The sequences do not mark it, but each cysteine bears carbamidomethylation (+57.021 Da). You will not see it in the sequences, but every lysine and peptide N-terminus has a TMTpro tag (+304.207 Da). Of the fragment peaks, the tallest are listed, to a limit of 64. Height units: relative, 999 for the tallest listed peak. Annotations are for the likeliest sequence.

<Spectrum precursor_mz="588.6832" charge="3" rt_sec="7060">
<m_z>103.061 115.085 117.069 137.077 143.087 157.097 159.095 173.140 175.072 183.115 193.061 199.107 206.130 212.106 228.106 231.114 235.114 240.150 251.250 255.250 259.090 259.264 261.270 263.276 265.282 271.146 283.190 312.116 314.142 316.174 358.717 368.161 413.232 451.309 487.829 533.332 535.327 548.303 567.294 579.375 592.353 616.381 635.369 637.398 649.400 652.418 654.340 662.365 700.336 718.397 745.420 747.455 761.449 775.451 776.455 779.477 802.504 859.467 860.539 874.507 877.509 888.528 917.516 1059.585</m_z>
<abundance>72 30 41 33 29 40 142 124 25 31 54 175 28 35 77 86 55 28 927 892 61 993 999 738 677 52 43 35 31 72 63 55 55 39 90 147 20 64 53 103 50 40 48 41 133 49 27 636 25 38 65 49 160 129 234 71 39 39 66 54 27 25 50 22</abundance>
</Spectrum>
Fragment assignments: 579.375 [y2 +QK], 533.332 [b2 +DI], 662.365 [b3 +E], 775.451 [b4 +L], 888.528 [b5 +L], 761.449 [y4-H2O], 747.455 [a4], 860.539 [a5]
Candidates:
* DIELLPEAQK [35%]
* none of these [65%]
Measured neutral mass: 1763.028 Da

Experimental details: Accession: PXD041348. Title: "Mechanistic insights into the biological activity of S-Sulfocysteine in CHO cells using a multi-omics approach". Species: Cricetulus griseus. Experimental condition: run type: fraction series; strain: CHO-K1 GS; material: cells; extract: tryptic peptides, high pH reversed-phase fraction; fraction: fraction 2. Proteolysis: trypsin. Which instrument? timsTOF Pro.